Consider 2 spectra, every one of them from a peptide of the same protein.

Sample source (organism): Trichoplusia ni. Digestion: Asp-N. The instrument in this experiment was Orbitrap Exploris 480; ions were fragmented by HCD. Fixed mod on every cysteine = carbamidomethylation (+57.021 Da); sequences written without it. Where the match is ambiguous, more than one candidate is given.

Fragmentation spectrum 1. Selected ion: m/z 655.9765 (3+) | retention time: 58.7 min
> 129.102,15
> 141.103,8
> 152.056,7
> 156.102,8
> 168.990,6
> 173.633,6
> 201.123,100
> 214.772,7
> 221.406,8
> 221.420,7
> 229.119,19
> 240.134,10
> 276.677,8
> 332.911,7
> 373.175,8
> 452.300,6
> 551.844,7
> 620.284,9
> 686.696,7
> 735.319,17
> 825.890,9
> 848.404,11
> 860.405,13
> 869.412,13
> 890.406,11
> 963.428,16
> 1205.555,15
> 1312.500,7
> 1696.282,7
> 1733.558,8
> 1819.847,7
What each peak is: a2 (201.123) | b2 (229.119) | y6 (735.319) | y8 (963.428) | y10 (1205.555) | y1-H2O (129.102) | y15-H2O^2 (860.405) | y15^2 (869.412) | b8 (890.406) | y7 (848.404) | y14^2 (825.890) | y5 (620.284) | y3-NH3 (373.175)
Peptide: DISSTEKEIDLDETNEK [99%]

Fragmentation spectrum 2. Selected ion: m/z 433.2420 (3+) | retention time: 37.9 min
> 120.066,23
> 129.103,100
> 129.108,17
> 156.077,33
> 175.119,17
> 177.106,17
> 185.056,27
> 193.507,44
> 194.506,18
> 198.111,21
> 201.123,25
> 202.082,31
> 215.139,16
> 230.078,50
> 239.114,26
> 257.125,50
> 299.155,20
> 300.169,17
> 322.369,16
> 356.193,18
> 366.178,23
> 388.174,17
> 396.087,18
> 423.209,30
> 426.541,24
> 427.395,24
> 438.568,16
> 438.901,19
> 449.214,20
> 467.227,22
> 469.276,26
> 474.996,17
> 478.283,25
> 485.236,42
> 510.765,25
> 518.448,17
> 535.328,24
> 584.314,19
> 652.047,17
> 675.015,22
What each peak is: y2 (257.125) | b2 (230.078) | y4 (485.236) | a2 (202.082) | y2-H2O (239.114) | y8-H2O^2 (469.276) | y8^2 (478.283) | EVH internal (366.178) | y1 (120.066) | y4-H2O (467.227) | y3 (356.193)
Peptide: DNIKKTIEVHT [99%]

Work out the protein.
Titin homolog (LOC113500926, A0A7E5WB68).